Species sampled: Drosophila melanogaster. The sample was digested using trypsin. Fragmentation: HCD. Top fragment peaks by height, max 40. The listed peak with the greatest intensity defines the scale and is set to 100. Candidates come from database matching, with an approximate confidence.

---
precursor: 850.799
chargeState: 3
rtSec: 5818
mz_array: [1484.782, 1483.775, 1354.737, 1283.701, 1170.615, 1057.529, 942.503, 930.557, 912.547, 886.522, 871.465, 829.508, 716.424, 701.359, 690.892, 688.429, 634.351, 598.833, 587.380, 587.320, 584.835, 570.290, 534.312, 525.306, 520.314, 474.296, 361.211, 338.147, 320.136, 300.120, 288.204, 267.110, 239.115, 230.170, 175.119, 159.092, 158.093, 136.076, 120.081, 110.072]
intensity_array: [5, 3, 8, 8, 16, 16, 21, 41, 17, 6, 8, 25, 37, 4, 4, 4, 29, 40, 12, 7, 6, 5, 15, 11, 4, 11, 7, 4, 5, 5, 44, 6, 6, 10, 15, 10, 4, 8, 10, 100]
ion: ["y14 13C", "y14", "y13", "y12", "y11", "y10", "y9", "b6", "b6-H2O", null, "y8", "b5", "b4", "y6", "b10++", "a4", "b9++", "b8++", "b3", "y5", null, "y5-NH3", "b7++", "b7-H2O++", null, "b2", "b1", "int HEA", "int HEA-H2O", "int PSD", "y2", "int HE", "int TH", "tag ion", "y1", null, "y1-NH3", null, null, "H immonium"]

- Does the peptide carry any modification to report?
  Yes. What should be reported: a TMT 6/10/11-plex tag on the N-terminus.

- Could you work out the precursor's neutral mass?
  It is 2549.375 Da, since (m/z − 1.00728) × 3 gives that value.

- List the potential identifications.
  [+229.1629]-MLLELTHEAIIDAGLNPSDLR (0.99)

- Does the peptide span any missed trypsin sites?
  No missed sites.

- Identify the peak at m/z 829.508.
  The ion observed at m/z 829.508 is b5. It represents the first 5 residues (MLLEL), charge 1+.

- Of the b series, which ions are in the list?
  b1, b2, b3, b4, b5, b6, b7, b8, b9 and b10.

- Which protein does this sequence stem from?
  Fatty acid synthase (FASN1, B7Z001), residues 221 to 241 (not unique: other genes encoding it, 1).